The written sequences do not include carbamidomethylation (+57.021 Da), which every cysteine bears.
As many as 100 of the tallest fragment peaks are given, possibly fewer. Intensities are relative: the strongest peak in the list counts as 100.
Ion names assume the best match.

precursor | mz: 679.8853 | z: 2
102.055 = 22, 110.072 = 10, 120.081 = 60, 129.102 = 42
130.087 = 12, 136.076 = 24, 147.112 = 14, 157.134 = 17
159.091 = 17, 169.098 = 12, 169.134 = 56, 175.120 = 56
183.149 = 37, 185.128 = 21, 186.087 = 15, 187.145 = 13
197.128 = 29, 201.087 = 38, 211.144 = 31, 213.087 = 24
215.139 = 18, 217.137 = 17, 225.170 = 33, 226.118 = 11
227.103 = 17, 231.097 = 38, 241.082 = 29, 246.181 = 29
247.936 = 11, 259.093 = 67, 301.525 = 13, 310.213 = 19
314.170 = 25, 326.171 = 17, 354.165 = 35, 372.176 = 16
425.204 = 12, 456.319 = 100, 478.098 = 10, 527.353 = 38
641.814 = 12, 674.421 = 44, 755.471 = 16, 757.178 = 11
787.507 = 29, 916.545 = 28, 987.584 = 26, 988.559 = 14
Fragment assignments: 147.112 y(1) +K | 246.181 y(2) +V | 456.319 y(4) +PI | 527.353 y(5) +A | 674.421 y(6) +F | 787.507 y(7) +I | 916.545 y(8) +E | 987.584 y(9) +A | 259.093 b(2) +EE | 372.176 b(3) +I | 129.102 y(1)-H2O | 130.087 y(1)-NH3 | 241.082 b(2)-H2O | 354.165 b(3)-H2O | 425.204 b(4)-H2O | 102.055 a(1) | 231.097 a(2) | 157.134 int IA-CO | 169.098 int AP | 183.149 int PI-CO | 185.128 int IA | 201.087 int AE | 211.144 int PI | 310.213 int PIV | 314.170 int EIA | 120.081 imm(F)
Proposed sequence: EEIAEIFAPIVK - 99%
Modified residues: none
Elemental formula: C64H103N13O19
Calculated monoisotopic mass: 1357.7493 Da
Mass error: +4.9 ppm
From protein: ATP-dependent zinc metalloprotease FtsH (ftsH, A0ABY6I9C2)
Residues: 604-615
Taxon: Streptomyces peucetius
Measured neutral mass: 1357.756 Da
Residues whose order the peaks leave open: P9-I10

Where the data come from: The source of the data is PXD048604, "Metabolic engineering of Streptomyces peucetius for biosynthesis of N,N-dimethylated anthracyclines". Sample: Streptomyces peucetius subsp. caesius. The protease here was trypsin. MS/MS on Q Exactive HF, fragmentation by HCD.